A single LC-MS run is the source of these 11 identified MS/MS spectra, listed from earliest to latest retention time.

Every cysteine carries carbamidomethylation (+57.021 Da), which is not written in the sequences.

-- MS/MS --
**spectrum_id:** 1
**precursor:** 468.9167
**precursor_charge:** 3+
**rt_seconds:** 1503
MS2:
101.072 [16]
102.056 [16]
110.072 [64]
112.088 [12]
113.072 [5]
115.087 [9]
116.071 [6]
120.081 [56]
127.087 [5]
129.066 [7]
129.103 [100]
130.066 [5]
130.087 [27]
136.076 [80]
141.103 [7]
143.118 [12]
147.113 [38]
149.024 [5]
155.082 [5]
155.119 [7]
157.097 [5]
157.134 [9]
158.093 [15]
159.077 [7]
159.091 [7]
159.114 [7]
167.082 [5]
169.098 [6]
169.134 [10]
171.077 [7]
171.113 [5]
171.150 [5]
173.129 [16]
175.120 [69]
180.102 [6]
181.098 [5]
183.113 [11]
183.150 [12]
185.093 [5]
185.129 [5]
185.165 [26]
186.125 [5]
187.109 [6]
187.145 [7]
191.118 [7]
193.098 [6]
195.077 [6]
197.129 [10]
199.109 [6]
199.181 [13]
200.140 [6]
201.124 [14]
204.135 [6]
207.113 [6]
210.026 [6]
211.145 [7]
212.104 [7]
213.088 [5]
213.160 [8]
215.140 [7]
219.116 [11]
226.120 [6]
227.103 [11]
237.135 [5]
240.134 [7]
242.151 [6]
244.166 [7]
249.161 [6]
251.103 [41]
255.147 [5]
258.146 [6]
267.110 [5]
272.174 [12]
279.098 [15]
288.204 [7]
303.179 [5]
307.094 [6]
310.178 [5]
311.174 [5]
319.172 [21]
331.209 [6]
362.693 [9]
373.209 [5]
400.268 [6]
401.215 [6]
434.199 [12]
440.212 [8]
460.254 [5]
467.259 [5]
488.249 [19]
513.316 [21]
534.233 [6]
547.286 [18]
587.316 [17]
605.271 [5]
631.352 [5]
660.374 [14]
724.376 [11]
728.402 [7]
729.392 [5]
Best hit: NPELQVHVSPER, high, 99%
Precursor mass error: +8.9 ppm
From protein: Inter-alpha-trypsin inhibitor heavy chain 4 (ITIH4, H0UTK9)
Position in protein: 761-772
Fragment annotation:
mz,ion
101.072,imm(Q)
102.056,imm(E)
110.072,imm(H)
112.088,imm(R-NH3)
158.093,y1-NH3
175.120,y1
195.077,b2-NH3
212.104,b2
362.693,y6++
401.215,y3
488.249,y4
587.316,y5
724.376,y6

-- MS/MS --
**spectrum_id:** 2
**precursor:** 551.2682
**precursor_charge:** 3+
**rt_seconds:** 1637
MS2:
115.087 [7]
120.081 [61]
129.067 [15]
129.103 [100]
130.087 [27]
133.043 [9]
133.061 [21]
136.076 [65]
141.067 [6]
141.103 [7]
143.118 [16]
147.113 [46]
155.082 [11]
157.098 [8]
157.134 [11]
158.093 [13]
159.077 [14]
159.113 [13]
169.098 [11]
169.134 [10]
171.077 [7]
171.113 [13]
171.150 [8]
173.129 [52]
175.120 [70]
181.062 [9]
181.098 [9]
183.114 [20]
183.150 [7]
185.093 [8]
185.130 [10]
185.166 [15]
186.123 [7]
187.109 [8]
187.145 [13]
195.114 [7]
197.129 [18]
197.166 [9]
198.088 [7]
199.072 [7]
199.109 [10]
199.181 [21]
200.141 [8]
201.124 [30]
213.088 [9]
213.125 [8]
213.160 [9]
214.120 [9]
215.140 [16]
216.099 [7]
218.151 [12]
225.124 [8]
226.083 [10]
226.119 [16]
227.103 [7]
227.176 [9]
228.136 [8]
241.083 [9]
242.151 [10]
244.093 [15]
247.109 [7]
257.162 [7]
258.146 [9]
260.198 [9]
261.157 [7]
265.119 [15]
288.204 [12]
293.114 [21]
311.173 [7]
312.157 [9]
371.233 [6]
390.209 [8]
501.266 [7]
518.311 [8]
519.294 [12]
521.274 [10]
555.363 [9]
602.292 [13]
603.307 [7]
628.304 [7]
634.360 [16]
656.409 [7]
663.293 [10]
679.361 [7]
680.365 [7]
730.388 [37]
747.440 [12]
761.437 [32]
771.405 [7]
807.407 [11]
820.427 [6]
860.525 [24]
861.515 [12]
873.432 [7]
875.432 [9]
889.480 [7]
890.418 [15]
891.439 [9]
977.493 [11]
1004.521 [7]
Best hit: DQYELLCPDNTRK, fairly high, 90%
Precursor mass error: +9.4 ppm
From protein: Transferrin-like domain-containing protein (Tf, A0A286XED8)
Position in protein: 240-252
Fragment annotation:
mz,ion
129.103,y1-H2O
130.087,y1-NH3
133.043,imm(C(cam))
136.076,imm(Y)
147.113,y1
216.099,a2
226.083,b2-H2O
244.093,b2
518.311,y4
730.388,y6
890.418,y7

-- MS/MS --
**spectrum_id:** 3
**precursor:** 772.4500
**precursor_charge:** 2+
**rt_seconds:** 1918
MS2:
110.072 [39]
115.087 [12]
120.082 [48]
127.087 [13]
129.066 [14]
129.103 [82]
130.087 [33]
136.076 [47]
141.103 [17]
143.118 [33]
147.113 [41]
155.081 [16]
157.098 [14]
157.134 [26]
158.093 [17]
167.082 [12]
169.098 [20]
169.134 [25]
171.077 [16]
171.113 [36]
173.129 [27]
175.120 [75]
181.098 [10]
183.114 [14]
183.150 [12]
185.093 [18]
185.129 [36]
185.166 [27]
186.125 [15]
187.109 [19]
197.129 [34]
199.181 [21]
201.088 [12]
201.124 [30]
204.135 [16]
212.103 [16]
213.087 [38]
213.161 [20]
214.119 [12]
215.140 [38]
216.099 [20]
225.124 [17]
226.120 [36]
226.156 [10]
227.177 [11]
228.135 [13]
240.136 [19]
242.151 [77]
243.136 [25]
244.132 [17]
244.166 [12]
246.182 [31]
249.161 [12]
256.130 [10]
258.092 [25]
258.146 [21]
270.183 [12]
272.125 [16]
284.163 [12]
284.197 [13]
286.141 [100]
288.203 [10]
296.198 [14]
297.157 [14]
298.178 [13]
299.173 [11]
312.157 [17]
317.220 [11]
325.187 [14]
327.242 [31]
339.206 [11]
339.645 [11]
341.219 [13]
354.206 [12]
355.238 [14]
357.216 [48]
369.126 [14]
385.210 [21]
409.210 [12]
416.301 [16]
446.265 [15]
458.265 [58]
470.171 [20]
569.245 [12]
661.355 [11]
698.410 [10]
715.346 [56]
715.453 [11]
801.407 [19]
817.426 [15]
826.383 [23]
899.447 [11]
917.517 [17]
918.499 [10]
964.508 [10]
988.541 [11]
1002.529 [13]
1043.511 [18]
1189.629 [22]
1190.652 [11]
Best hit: ALGIVATTGVNTEIGK, high, 99%
Precursor mass error: +15.4 ppm
From protein: Calcium-transporting ATPase (ATP2A1, H0UXI0)
Position in protein: 219-234
Fragment annotation:
mz,ion
129.103,y1-H2O
130.087,y1-NH3
147.113,y1
157.134,a2
185.129,b2
186.125,y2-H2O
187.109,y2-NH3
204.135,y2
242.151,b3
317.220,y3
327.242,a4
355.238,b4
446.265,y4
661.355,y6
918.499,y9
Probably mixed in: LGDVISIQPCPDVK (2+, m/z 770.91): b2 171.113, y2 246.182, b3 286.141, b4 385.210, y4 458.265, b7 698.410, y6 715.346

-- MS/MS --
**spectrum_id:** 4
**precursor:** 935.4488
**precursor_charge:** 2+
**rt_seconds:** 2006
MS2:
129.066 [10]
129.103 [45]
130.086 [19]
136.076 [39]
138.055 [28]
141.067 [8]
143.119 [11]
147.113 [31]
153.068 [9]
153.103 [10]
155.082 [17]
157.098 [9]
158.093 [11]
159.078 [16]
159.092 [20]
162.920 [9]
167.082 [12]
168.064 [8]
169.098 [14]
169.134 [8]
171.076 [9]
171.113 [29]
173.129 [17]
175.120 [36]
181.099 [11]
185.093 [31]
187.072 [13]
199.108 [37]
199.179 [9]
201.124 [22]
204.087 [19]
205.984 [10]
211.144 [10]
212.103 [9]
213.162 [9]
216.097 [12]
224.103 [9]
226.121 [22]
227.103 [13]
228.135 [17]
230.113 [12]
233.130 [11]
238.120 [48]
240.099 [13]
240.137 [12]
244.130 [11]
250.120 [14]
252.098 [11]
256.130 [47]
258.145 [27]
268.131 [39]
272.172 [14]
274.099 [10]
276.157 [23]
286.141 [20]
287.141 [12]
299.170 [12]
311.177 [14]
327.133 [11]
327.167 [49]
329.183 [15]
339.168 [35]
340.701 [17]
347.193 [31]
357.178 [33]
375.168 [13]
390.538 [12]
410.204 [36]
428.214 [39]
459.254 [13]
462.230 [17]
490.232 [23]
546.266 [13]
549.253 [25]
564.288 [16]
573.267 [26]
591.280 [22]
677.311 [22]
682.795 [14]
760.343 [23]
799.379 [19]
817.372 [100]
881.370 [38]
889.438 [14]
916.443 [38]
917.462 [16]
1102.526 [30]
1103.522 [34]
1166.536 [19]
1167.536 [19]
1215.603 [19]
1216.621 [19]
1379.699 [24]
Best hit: TPSAAYLWVGM[+15.9949]GASDAEK, high, 99%
Precursor mass error: +11.5 ppm
From protein: Gelsolin (GSN, H0VC89)
Position in protein: 591-608
Fragment annotation:
mz,ion
129.103,y1-H2O
130.086,y1-NH3
136.076,imm(Y)
147.113,y1
159.092,imm(W)
171.113,a2
181.099,b2-H2O
199.108,b2
212.103,internal SAA-H2O
216.097,internal GAS
230.113,internal SAA
238.120,internal PSA-H2O
256.130,internal PSA
258.145,a3
268.131,b3-H2O
276.157,y2
286.141,b3
327.167,internal PSAA
329.183,y3-H2O
339.168,b4-H2O
347.193,y3
357.178,b4
410.204,b5-H2O
428.214,b5
490.232,internal PSAAY
549.253,y5
573.267,b6-H2O
591.280,b6
677.311,y7
817.372,y9-CH4SO
881.370,y9
916.443,y10-CH4SO
1102.526,y11-CH4SO
1103.522,y11-CH4SO 13C
1215.603,y12-CH4SO

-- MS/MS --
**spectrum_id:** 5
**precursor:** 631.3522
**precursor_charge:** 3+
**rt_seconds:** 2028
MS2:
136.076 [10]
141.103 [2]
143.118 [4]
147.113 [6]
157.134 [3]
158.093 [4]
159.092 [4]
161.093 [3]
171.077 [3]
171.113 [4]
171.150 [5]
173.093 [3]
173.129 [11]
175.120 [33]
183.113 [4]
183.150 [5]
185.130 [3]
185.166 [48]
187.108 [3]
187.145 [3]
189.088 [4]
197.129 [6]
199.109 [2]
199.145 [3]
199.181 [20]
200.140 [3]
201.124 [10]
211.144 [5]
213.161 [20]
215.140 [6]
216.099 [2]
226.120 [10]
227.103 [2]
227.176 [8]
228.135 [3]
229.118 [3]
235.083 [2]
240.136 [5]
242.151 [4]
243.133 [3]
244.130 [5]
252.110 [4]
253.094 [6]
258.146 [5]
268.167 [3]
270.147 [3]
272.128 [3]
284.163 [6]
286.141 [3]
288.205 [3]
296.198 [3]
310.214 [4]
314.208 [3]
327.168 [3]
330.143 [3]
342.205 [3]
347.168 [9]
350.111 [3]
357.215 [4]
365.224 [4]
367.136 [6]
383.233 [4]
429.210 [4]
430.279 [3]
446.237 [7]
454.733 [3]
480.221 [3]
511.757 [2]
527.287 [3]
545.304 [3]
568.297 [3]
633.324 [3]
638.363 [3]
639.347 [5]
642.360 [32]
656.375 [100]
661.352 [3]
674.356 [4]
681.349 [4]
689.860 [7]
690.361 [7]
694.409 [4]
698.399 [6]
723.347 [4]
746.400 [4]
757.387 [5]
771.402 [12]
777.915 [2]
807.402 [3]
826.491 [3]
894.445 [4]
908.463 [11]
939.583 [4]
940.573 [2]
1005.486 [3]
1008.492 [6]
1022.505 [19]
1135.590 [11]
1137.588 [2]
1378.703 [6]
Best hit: LVTSIGSVINHDPIVGDR, high, 99%
Precursor mass error: +9.7 ppm
From protein: Alpha-1,4 glucan phosphorylase (PYGB, H0WCW9)
Position in protein: 623-640
Fragment annotation:
mz,ion
143.118,internal IG-CO
158.093,y1-NH3
161.093,internal TS-CO
171.077,internal TS-H2O
171.113,internal IG
173.129,internal VT-CO
175.120,y1
183.113,internal VT-H2O
183.150,internal PI-CO
185.166,a2
187.108,internal SV
189.088,internal TS
200.140,internal IN-CO
201.124,internal VT
211.144,internal PI
213.161,b2
226.120,internal GSV-H2O
228.135,internal IN
240.136,internal SIG-H2O
244.130,internal GSV
252.110,internal NH
253.094,internal HD
258.146,internal SIG
272.128,internal VGD
296.198,b3-H2O
310.214,internal PIV
314.208,b3
330.143,y3-NH3
347.168,y3
357.215,internal IGSV
367.136,internal NHD
383.233,b4-H2O
429.210,y4-NH3
446.237,y4
454.733,y8++
480.221,internal INHD
511.757,y9++
568.297,y10++
638.363,y6-H2O
639.347,y6-NH3
656.375,y6
661.352,y12++
681.349,y13-NH3++
689.860,y13++
690.361,y13++ 13C
746.400,y14++
771.402,y7
908.463,y8
1005.486,y9-NH3
1022.505,y9
1135.590,y10
1378.703,y13

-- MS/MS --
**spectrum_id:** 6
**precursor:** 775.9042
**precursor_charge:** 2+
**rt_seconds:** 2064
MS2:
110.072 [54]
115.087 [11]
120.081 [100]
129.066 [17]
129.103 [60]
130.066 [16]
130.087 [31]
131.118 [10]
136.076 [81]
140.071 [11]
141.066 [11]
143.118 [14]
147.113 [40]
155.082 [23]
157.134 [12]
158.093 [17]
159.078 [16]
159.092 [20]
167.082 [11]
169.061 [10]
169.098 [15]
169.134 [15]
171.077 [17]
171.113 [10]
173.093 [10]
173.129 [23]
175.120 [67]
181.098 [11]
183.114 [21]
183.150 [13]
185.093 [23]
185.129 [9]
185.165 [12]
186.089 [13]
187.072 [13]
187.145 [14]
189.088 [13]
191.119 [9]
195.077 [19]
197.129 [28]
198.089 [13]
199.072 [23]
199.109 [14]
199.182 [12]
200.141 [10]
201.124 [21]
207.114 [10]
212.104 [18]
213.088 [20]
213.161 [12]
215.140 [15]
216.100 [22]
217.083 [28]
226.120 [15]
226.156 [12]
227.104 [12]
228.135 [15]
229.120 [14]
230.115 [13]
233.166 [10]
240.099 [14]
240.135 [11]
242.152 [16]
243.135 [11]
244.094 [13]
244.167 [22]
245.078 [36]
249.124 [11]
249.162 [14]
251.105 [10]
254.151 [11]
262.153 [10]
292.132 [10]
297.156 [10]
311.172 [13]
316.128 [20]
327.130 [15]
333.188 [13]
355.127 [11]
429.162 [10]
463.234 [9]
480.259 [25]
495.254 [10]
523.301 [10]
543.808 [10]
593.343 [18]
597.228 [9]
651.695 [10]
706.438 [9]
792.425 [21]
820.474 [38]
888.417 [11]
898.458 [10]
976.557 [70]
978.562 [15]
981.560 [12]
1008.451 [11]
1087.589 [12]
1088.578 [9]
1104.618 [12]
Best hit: ETDTQGVNLLFASR, high, 99%
Precursor mass error: +13.0 ppm
From protein: Complement C4 (C4, P19069)
Position in protein: 124-137
Fragment annotation:
mz,ion
120.081,imm(F)
158.093,y1-NH3
175.120,y1
213.088,b2-H2O
262.153,y2
333.188,y3
429.162,b4-H2O
463.234,y4-NH3
480.259,y4
543.808,y10-H2O++
593.343,y5
706.438,y6
820.474,y7
976.557,y9
1087.589,y10-NH3
1104.618,y10

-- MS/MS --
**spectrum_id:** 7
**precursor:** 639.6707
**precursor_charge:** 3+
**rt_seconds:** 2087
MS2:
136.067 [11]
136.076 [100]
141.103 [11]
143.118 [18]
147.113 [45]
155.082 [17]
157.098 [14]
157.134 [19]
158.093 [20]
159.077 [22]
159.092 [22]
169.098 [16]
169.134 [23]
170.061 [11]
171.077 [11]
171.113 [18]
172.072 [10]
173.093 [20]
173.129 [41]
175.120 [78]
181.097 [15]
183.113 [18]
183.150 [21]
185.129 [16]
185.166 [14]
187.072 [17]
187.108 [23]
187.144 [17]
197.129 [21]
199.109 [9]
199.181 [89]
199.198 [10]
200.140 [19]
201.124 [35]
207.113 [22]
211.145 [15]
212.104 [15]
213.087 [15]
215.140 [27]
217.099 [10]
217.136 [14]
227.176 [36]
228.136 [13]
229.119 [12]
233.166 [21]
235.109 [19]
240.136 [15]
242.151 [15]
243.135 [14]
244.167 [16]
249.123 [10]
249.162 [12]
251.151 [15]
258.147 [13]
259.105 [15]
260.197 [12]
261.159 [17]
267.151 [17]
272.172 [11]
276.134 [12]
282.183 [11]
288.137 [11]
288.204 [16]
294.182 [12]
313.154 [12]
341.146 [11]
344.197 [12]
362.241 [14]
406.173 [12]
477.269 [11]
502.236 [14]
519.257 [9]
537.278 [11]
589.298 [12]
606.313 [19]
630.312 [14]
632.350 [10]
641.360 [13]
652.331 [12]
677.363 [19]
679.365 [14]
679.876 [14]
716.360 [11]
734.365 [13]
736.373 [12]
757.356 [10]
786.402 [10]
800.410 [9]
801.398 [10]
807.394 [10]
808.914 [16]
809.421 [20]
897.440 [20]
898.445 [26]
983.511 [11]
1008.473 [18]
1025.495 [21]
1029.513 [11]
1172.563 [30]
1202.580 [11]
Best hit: IIFSGNLFQYQEDSKK, high, 99%
Precursor mass error: +11.6 ppm
From protein: Niban apoptosis regulator 2 (NIBAN2, H0WBG8)
Position in protein: 68-83
Fragment annotation:
mz,ion
136.076,imm(Y)
147.113,y1
199.181,a2
227.176,b2
259.105,internal SGN
362.241,y3
406.173,internal FSGN
477.269,y4
606.313,y5
716.360,y6-H2O
734.365,y6
897.440,y7
1008.473,y8-NH3
1025.495,y8
1172.563,y9

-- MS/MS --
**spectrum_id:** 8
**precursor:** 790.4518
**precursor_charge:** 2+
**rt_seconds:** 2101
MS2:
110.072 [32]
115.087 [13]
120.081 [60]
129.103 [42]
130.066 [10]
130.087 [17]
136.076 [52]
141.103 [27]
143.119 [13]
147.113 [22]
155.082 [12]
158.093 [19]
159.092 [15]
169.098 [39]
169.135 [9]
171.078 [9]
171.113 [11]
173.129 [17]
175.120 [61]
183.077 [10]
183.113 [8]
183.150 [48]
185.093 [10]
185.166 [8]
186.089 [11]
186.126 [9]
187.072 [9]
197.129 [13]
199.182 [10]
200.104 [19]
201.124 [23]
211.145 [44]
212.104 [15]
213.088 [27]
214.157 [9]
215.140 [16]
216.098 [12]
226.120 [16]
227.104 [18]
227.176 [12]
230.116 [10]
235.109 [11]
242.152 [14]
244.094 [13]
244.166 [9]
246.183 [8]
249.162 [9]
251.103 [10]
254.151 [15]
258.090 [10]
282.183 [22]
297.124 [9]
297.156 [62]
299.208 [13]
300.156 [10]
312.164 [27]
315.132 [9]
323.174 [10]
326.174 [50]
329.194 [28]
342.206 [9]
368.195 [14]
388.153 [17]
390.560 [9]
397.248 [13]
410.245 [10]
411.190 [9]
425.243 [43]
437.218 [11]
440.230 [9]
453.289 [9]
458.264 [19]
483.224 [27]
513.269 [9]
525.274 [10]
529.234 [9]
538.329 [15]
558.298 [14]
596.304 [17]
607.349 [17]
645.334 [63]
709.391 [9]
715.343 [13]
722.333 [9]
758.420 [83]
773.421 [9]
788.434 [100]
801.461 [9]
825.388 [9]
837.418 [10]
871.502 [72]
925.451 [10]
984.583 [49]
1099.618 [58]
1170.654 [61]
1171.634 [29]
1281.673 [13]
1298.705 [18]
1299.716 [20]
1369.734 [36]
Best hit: LPAQADLLLSTQPGR, high, 99%
Precursor mass error: +10.2 ppm
From protein: Solute carrier family 3 member 2 (SLC3A2, H0VN31)
Position in protein: 514-528
Fragment annotation:
mz,ion
158.093,y1-NH3
175.120,y1
183.150,a2
211.145,b2
282.183,b3
297.156,internal PAQ
300.156,internal ADL
312.164,y3-NH3
315.132,internal QAD
329.194,y3
342.206,internal DLL
368.195,internal PAQA
410.245,b4
440.230,y4-NH3
483.224,internal PAQAD
558.298,y5
596.304,b6
645.334,y6
709.391,b7
758.420,y7
871.502,y8
984.583,y9
1099.618,y10
1170.654,y11
1281.673,y12-NH3
1298.705,y12
1299.716,y12 13C
1369.734,y13

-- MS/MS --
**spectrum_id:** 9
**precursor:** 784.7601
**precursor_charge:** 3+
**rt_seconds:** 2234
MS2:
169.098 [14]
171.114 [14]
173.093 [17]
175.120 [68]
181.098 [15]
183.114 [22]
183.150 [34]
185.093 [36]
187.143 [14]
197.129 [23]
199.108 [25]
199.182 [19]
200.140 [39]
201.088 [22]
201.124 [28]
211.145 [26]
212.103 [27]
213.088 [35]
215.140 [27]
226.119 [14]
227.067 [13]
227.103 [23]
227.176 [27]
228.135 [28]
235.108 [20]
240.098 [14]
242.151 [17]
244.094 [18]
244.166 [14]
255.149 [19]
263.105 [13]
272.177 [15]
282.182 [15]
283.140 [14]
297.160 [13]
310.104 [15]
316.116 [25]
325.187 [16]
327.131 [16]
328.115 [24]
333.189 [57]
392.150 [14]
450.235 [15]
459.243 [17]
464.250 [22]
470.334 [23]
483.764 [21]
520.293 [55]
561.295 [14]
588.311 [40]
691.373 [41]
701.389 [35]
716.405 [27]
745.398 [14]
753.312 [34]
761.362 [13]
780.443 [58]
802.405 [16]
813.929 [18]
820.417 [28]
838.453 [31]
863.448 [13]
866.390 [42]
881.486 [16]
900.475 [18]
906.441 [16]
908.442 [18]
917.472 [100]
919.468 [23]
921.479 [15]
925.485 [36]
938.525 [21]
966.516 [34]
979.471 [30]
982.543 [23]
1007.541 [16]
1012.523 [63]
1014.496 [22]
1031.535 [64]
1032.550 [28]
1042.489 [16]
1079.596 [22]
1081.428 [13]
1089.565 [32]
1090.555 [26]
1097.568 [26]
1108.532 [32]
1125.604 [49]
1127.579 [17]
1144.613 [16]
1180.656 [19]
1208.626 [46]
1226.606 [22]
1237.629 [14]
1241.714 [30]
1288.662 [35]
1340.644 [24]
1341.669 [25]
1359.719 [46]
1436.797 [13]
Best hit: ILRDPANWLEINPESGAITSR, fairly high, 90%
Precursor mass error: +14.9 ppm
From protein: Cadherin-1 (CDH1, H0VKP0)
Position in protein: 534-554
Fragment annotation:
mz,ion
175.120,y1
199.182,a2
227.176,b2
242.151,internal GAI
283.140,internal PAN
325.187,b6-NH3++
450.235,y9-H2O++
459.243,y9++
483.764,b8++
691.373,y7
780.443,b7
802.405,y8-H2O
820.417,y8
917.472,y9
919.468,y17-NH3++
938.525,a8
966.516,b8
1014.496,y10-NH3
1079.596,b9
1089.565,b20++
1127.579,y11-NH3
1144.613,y11
1180.656,a10
1208.626,b10
Probably mixed in: DPDQTDGPGLAYLSSHIANVER (3+, m/z 785.72): b2 213.088, b3 328.115, y5 588.311, y7 838.453, y8 925.485, y9 1012.523, y10 1125.604, y11 1288.662

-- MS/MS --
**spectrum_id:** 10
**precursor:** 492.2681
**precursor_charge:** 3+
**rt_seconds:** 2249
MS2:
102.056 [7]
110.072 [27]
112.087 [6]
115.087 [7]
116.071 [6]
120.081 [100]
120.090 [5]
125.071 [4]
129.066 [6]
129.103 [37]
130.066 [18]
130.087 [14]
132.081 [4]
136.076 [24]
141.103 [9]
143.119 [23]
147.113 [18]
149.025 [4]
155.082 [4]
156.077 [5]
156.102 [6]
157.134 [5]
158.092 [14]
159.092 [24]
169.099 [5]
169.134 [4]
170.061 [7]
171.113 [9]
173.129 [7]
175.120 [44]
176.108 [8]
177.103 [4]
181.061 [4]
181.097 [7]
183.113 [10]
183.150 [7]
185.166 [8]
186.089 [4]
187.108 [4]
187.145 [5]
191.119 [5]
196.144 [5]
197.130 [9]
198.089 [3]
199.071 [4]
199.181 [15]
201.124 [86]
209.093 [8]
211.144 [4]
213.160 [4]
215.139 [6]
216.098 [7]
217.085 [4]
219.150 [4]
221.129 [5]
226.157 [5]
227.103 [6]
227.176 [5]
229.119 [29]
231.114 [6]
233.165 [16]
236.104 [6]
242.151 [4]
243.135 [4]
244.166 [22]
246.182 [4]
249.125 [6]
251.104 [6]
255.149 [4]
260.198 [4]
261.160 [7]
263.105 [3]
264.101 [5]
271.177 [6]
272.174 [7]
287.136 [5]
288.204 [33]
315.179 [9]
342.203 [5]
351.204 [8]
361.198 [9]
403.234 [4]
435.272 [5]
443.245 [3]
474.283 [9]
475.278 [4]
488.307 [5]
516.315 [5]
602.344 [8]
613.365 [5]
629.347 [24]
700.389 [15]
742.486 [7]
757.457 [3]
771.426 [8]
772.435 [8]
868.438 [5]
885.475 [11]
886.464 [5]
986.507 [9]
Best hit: DLLFTNAAHGFLR, high, 99%
Precursor mass error: +6.5 ppm
From protein: Transferrin-like domain-containing protein (Tf, A0A286XED8)
Position in protein: 311-323
Fragment annotation:
mz,ion
110.072,imm(H)
112.087,imm(R-NH3)
120.081,imm(F)
158.092,y1-NH3
175.120,y1
186.089,internal NA
198.089,internal TN-H2O
199.181,internal LL-CO
201.124,a2
216.098,internal TN
221.129,internal FT-CO
227.176,internal LL
229.119,b2
231.114,internal FT-H2O
233.165,internal LF-CO
249.125,internal FT
261.160,internal LF
271.177,y2-NH3
287.136,internal TNA
288.204,y2
315.179,y5++
342.203,b3
435.272,y3
443.245,y8++
474.283,y4-H2O
629.347,y5
700.389,y6
771.426,y7
868.438,y8-NH3
885.475,y8
986.507,y9

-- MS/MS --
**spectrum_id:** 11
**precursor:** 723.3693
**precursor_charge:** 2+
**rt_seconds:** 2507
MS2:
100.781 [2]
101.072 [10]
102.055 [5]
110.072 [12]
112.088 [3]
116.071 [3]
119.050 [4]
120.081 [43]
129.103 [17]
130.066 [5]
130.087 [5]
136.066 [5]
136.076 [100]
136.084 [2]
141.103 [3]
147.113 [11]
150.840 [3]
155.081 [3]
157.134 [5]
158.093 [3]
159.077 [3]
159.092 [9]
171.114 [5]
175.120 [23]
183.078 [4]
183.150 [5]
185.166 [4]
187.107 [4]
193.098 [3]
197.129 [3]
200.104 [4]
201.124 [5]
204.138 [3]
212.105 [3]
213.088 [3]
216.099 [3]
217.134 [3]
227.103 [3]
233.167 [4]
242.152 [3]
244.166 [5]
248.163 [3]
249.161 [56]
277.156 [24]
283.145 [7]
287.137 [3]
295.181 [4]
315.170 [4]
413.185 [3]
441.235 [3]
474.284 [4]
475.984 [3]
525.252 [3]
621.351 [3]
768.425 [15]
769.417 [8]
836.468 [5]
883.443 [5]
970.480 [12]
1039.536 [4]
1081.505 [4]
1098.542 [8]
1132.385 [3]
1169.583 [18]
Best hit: YLAQSDFFWLR, high, 99%
Precursor mass error: +7.0 ppm
Fragment annotation:
mz,ion
101.072,imm(Q)
112.088,imm(R-NH3)
120.081,imm(F)
136.076,imm(Y)
158.093,y1-NH3
159.092,imm(W)
175.120,y1
200.104,internal AQ
216.099,internal QS
249.161,a2
277.156,b2
287.137,internal AQS
474.284,y3
621.351,y4
768.425,y5
883.443,y6
970.480,y7
1081.505,y8-NH3
1098.542,y8
1169.583,y9

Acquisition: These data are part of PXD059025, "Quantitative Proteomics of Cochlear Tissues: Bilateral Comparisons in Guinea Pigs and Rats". Species in the dataset: Rattus norvegicus and Cavia porcellus. The digest was prepared with trypsin. How were the spectra acquired? On Q Exactive, using HCD.